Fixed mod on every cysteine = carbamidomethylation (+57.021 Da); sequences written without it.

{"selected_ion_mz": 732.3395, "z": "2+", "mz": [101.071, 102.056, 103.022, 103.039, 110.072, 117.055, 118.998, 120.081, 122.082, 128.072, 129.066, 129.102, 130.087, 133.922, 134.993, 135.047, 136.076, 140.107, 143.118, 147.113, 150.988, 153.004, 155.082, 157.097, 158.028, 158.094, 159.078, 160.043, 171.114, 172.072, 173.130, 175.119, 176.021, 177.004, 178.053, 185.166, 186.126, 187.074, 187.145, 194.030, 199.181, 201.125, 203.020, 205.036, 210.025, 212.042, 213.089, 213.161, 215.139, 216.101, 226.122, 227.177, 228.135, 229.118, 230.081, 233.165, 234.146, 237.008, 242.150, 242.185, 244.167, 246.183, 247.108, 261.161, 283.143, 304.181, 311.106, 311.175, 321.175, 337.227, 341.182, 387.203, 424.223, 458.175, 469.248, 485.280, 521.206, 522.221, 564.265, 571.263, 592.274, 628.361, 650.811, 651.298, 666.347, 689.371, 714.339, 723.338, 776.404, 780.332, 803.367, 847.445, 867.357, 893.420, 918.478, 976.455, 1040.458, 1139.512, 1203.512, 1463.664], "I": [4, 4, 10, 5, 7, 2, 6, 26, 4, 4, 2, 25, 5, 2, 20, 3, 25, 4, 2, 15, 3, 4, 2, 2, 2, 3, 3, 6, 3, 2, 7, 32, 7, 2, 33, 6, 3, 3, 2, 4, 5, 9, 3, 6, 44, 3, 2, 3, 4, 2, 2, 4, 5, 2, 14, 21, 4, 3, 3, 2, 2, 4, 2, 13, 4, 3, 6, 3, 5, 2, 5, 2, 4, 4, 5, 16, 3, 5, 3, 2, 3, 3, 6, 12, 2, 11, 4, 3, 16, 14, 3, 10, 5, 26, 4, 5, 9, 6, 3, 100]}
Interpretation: LFYM[+15.9949]LESNESSK, probability 99%
Molecular formula: C64H98N14O23S | Calculated monoisotopic mass: 1462.6650 Da | Mass error: -0.4 ppm | Explained intensity: 42% | Source protein: Importin subunit beta-4 (KAP123, P40069) | Species: Saccharomyces cerevisiae | Observed mass: 1462.664 Da
Peak annotations: y1 at 147.113, y2 at 234.146, y3 at 321.175, y5 at 564.265, y6 at 651.298, y7 at 780.332, y8 at 893.420, y9 at 1040.458, y10 at 1203.512, b2 at 261.161, b3 at 424.223, b4 at 571.263, y1-H2O at 129.102, y1-NH3 at 130.087, y9-CH4SO at 976.455, a2 at 233.165, parent-H2O²⁺ at 723.338, parent at 1463.664, int FYM[+15.9949] at 458.175, immonium E at 102.056, immonium F at 120.081, immonium Y at 136.076

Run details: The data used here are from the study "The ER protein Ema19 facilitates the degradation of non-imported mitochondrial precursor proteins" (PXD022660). Species listed for the study: Chlamydomonas reinhardtii and Saccharomyces cerevisiae. The sample: material: cell lysate; medium: full medium with 2% glucose; extract: GFP-Trap co-immunoprecipitation, on-bead tryptic digest. Protein cleavage by trypsin. Spectrometer: Q Exactive HF. Charge deconvolution was applied to those fragments whose charge was readable.